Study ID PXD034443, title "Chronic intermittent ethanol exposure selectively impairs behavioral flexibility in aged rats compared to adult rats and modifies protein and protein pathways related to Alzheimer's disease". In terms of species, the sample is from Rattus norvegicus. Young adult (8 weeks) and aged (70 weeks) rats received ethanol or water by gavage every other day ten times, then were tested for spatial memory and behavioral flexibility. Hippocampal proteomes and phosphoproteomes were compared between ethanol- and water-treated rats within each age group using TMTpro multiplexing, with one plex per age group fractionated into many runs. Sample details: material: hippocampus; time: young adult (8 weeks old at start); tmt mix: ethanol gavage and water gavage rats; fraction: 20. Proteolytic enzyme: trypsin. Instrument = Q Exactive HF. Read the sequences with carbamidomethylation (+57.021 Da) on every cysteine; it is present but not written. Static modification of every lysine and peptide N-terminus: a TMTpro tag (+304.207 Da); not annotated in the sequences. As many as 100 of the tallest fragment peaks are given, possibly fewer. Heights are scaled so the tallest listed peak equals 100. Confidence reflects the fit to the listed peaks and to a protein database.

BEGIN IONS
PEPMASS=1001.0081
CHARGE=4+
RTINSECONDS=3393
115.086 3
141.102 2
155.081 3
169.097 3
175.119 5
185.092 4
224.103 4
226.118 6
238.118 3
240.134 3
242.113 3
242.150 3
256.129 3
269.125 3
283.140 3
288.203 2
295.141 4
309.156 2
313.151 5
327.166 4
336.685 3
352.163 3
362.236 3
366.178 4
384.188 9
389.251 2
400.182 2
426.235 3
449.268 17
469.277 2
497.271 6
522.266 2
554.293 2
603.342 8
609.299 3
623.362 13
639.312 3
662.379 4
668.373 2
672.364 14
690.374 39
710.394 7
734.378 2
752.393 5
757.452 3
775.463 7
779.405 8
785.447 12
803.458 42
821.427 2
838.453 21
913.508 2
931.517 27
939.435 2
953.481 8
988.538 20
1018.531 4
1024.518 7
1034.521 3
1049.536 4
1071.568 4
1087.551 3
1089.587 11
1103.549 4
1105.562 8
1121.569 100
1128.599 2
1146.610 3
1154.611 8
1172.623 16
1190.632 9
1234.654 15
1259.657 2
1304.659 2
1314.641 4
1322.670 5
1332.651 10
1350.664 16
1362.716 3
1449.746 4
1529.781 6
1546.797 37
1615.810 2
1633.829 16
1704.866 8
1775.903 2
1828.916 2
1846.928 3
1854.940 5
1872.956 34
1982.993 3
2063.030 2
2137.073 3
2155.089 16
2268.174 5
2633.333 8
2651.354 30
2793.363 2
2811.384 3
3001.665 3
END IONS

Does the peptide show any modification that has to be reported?
No modifications to list.

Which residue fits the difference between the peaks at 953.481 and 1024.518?
Observed difference: 71.037. Matching residue: alanine (A). Residue mass: 71.037.

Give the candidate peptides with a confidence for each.
GSPGSIQGTTCPGTQLGPQPAASPSQLPADQSPHTLR [99%]

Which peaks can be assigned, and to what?
  141.102 internal PA-CO
  155.081 internal PG
  169.097 internal PA
  175.119 y1
  185.092 internal SP
  224.103 internal SPG-H2O
  226.118 internal PQ
  238.118 internal PGT-H2O
  240.134 internal PAA
  242.113 internal SPG
  242.150 internal IQ
  256.129 internal PGT
  283.140 internal GPQ
  288.203 y2
  295.141 internal PSQ-H2O
  313.151 internal PSQ
  327.166 internal PAAS
  362.236 b1
  384.188 internal PGTQ
  389.251 y3
  400.182 internal SPSQ
  426.235 internal PSQL
  449.268 b2
  497.271 internal PGTQL
  554.293 internal PGTQLG
  603.342 b4
  623.362 y5
  662.379 a5
  672.364 b5-H2O
  690.374 b5
  710.394 y6
  775.463 a6
  785.447 b6-H2O
  803.458 b6
  821.427 y7-NH3
  838.453 y7
  913.508 b7-H2O
  931.517 b7
  953.481 y8
  988.538 b8
  1024.518 y9
  1049.536 y20²⁺
  1071.568 b9-H2O
  1089.587 b9
  1103.549 y10-H2O
  1121.569 y10
  1172.623 b10-H2O
  1190.632 b10
  1234.654 y11
  1322.670 a11
  1332.651 b11-H2O
  1350.664 b11
  1362.716 y12
  1449.746 y13
  1529.781 y14-NH3
  1546.797 y14
  1615.810 y15-H2O
  1633.829 y15
  1704.866 y16
  1775.903 y17
  1828.916 b16-H2O
  1846.928 b16
  1854.940 y18-H2O
  1872.956 y18
  1982.993 b18-H2O
  2137.073 y21-H2O
  2155.089 y21
  2268.174 y22
  2633.333 y26-H2O
  2651.354 y26
  2793.363 y27-H2O
  2811.384 y27

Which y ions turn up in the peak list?
y1, y2, y3, y5, y6, y7, y8, y9, y10, y11, y12, y13, y14, y15, y16, y17, y18, y20, y21, y22, y26 and y27.

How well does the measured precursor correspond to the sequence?
m/z calculated: 1001.0081. Resulting error: 0.0 ppm.

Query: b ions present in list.
b1, b2, b4, b5, b6, b7, b8, b9, b10, b11 and b16.

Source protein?
Rho GTPase-activating protein 44 (Arhgap44, F1LQX4), residues 605 to 641.